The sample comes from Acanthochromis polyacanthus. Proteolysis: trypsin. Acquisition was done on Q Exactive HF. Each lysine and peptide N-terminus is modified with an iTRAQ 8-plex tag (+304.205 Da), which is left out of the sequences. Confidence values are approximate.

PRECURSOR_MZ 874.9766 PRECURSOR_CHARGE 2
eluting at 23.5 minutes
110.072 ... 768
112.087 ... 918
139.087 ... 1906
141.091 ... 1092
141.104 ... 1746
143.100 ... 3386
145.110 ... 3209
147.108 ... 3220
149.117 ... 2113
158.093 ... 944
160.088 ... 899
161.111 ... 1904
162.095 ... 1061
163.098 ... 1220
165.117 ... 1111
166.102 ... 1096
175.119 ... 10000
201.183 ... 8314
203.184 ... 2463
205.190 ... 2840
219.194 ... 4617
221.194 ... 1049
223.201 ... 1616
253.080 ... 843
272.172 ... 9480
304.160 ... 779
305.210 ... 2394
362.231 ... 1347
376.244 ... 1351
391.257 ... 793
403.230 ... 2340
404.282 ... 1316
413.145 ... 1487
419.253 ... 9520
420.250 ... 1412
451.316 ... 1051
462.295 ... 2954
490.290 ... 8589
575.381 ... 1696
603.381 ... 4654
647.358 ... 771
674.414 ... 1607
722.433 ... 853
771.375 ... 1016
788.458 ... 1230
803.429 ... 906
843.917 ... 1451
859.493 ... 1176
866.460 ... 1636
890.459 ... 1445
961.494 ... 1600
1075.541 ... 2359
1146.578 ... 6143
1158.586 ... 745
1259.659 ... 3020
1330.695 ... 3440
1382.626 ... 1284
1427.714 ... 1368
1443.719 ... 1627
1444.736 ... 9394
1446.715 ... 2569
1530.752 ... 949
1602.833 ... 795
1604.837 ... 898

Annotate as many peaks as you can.
112.087	imm. R-NH3
158.093	y1-NH3
175.119	y1
304.160	y2
305.210	intact tag
391.257	a1
403.230	y3
419.253	b1
462.295	a2
490.290	b2
575.381	a3
603.381	b3
674.414	b4
788.458	b5
803.429	y7
859.493	b6
866.460	precursor-NH3++
890.459	y8
961.494	y9
1075.541	y10
1146.578	y11
1259.659	y12
1330.695	y13

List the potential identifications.
  NAIANASSLAEVER 99%

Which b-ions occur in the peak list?
b1, b2, b3, b4, b5 and b6.

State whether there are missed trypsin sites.
It has none.

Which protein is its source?
Small nuclear ribonucleoprotein polypeptide A' (A0A3Q1EK11), residues 206 to 219; the same sequence is also encoded elsewhere (other genes: 1).